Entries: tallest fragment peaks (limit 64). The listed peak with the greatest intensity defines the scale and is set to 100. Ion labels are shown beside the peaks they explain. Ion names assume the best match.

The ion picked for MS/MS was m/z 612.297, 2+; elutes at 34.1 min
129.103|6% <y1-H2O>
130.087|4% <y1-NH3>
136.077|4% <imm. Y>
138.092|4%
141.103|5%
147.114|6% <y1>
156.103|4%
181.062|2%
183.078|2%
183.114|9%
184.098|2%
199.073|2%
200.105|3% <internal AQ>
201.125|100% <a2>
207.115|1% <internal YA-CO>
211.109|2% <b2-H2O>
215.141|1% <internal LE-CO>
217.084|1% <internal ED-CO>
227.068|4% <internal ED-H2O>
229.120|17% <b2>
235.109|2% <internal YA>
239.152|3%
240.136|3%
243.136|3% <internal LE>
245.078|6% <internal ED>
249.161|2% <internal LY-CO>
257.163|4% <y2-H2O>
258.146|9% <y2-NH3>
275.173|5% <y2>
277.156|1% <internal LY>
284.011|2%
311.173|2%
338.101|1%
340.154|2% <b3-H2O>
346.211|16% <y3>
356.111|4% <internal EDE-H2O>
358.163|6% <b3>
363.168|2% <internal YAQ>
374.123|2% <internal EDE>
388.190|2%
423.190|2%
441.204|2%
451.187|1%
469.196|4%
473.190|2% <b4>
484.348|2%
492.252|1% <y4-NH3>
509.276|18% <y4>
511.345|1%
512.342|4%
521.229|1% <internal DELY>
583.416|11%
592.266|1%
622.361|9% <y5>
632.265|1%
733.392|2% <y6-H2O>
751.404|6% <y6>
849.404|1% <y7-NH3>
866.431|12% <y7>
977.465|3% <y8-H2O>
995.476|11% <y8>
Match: DLEDELYAQK (prob. 99%)
Formula: C53H82N12O21
Calculated mass: 1222.5717 Da
Explained intensity: 80%
Bond coverage: 8 of 9

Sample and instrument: Taxon: Homo sapiens. Precursor fragmentation: HCD.